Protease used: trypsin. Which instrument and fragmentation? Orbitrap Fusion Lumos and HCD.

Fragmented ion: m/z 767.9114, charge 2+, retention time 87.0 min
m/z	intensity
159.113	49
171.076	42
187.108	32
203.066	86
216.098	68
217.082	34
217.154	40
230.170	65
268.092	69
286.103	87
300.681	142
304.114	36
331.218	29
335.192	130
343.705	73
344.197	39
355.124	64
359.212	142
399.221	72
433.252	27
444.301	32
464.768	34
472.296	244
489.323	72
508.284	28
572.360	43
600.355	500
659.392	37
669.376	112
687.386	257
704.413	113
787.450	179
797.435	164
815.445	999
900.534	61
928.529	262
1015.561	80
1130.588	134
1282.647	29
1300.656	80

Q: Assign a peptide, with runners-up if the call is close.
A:
* [TMT6plex]-ELQSQISDTSVV (99%)

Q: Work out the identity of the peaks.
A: 159.113 is internal-SV-CO, 187.108 is internal-SV, 203.066 is internal-SD, 216.098 is internal-QS, 217.082 is internal-DT, 217.154 is y2, 230.170 is cleaved tag, 286.103 is internal-SDT-H2O, 304.114 is internal-SDT, 331.218 is a1, 359.212 is b1, 444.301 is a2, 472.296 is b2, 572.360 is a3, 600.355 is b3, 659.392 is a4, 669.376 is b4-H2O, 687.386 is b4, 787.450 is a5, 797.435 is b5-H2O, 815.445 is b5, 900.534 is a6, 928.529 is b6, 1015.561 is b7, 1130.588 is b8, 1300.656 is b10-H2O

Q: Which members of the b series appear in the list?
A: b1, b2, b3, b4, b5, b6, b7 and b8.

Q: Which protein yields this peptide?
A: Keratin, type II cytoskeletal 7 (Krt7, Q9DCV7), residues 229 to 240 (other genes whose proteins hold it: 1).

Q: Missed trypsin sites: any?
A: Zero.